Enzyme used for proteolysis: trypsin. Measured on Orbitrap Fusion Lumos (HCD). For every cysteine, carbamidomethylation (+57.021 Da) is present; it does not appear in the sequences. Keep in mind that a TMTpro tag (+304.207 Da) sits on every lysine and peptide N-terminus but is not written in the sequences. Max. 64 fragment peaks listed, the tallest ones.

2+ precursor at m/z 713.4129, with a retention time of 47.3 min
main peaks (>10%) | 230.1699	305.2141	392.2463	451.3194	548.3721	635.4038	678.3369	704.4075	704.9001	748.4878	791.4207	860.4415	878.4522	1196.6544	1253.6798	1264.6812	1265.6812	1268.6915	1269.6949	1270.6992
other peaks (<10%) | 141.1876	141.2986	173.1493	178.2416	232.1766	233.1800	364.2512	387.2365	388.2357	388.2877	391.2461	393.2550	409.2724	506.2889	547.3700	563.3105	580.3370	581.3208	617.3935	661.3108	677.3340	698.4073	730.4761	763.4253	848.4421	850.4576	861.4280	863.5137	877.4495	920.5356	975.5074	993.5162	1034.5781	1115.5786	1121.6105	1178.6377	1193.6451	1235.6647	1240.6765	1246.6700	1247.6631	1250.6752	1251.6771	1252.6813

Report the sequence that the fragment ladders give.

Precursor at m/z 713.4129 and 2+, hence neutral mass 1424.811 Da.

We read the y series from the C-terminus, starting from water plus a proton (19.018):
y1 451.3194: +432.3016 = K(+304.21)
y2 548.3721: +97.0527 = P
y3 635.4038: +87.0317 = S
y4 748.4878: +113.0840 = L/I
y5 863.5137: +115.0259 = D
y6 920.5356: +57.0219 = G
y7 1034.5781: +114.0425 = N
How far from the last y ion to MH+? 391.24 = S with the terminal +304.21

b series, read from the N-terminus, beginning at a proton (1.007):
b1 392.2463: +391.2390 = S with the terminal +304.21
b2 506.2889: +114.0426 = N
b3 563.3105: +57.0216 = G
b4 678.3369: +115.0264 = D
b5 791.4207: +113.0838 = L/I
b6 878.4522: +87.0315 = S
b7 975.5074: +97.0552 = P
Last b ion to whole peptide (MH+, less water): 432.30 = K(+304.21)

The peptide assignment is SNGDLSPK, for which the calculated mass is 1424.812 Da. The steps do not tell L from I, so the letters chosen there are not shown by the ladders.

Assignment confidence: confident
What each peak is: y1 451.3194, y2 548.3721, y3 635.4038, y4 748.4878, y5 863.5137, y6 920.5356, y7 1034.5781, b1 392.2463, b2 506.2889, b3 563.3105, b4 678.3369, b5 791.4207, b6 878.4522, b7 975.5074, y3-H2O 617.3935, y4-H2O 730.4761, b4-NH3 661.3108, b6-H2O 860.4415, b6-NH3 861.4280, a1 364.2512, a5 763.4253, a6 850.4576, prec-H2O++ 704.4075, prec-NH3++ 704.9001, intact tag 305.2141